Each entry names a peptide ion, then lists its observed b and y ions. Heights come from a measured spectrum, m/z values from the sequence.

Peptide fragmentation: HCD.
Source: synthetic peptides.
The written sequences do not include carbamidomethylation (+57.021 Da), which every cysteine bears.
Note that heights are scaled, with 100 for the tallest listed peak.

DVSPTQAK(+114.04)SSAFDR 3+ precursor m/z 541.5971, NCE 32
[682.315, 100] y6
[215.103, 68] b2
[661.328, 66] y11^2
[704.844, 60] y12^2
[995.490, 54] y8
[595.283, 44] y5
[924.453, 41] y7
[175.119, 25] y1
[508.251, 25] y4
[1123.549, 25] y9
[437.214, 21] y3
[1224.597, 21] y10
[302.135, 17] b3
[612.802, 15] y10^2
[462.730, 10] y7^2
[498.249, 8] y8^2
[290.146, 6] y2
[562.278, 5] y9^2

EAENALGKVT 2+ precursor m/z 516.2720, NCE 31
[404.250, 100] y4
[120.066, 78] y1
[517.334, 55] y5
[201.087, 41] b2
[219.134, 35] y2
[588.372, 32] y6
[702.414, 31] y7
[831.457, 29] y8
[515.210, 19] b5
[347.229, 18] y3
[628.294, 12] b6
[416.232, 10] y8^2
[912.479, 10] b9
[330.130, 9] b3
[902.494, 5] y9

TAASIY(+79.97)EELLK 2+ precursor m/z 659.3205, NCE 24
[1074.512, 100] y8
[573.278, 95] y9^2
[874.396, 85] y6
[173.092, 84] b2
[1145.549, 70] y9
[244.129, 50] b3
[987.480, 44] y7
[537.760, 38] y8^2
[494.244, 20] y7^2
[331.161, 18] b4
[608.797, 11] y10^2
[631.366, 10] y5
[147.113, 9] y1
[260.197, 7] y2
[373.281, 5] y3
[444.245, 5] b5
[502.324, 5] y4
[1058.444, 3] b9
[687.275, 2] b6
[816.318, 2] b7
[945.360, 2] b8
[1216.586, 2] y10
[1171.528, 1] b10

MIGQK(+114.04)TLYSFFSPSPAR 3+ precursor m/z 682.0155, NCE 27
[527.294, 100] y5
[614.326, 84] y6
[761.394, 65] y7
[264.150, 20] y5^2
[995.495, 20] y9
[900.457, 16] y15^2
[908.462, 16] y8
[245.132, 15] b2
[886.482, 10] b7
[1136.577, 9] b9
[1158.558, 9] y10
[307.666, 8] y6^2
[343.209, 8] y3
[1049.545, 8] b8
[672.350, 7] b5
[430.241, 6] y4
[807.917, 6] y13^2
[1283.645, 6] b10
[568.792, 5] b9^2
[773.397, 5] b6
[759.376, 4] b12^2
[175.119, 3] y1
[1271.642, 3] y11
[1372.690, 3] y12
[302.153, 2] b3
[381.201, 2] y7^2
[715.860, 2] b11^2
[956.999, 2] y16^2
[1430.714, 2] b11
[454.735, 1] y8^2

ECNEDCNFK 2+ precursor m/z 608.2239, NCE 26
[926.367, 100] y7
[683.282, 94] y5
[568.255, 47] y4
[812.324, 44] y6
[290.081, 30] b2
[294.181, 29] y2
[147.113, 25] y1
[543.703, 23] y8^2
[408.224, 22] y3
[463.687, 12] y7^2
[404.123, 4] b3
[648.193, 3] b5
[533.166, 2] b4
[1069.335, 2] b8
[1086.398, 2] y8

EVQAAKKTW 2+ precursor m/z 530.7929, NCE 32
[704.409, 100] y6
[633.372, 64] y5
[416.737, 56] y7^2
[205.097, 52] y1
[832.468, 49] y7
[434.240, 46] y3
[306.145, 44] y2
[562.335, 43] y4
[466.272, 32] y8^2
[229.118, 31] b2
[357.177, 26] b3
[856.489, 26] b8
[755.441, 16] b7
[428.214, 11] b4
[352.708, 9] y6^2
[428.748, 9] b8^2
[499.251, 9] b5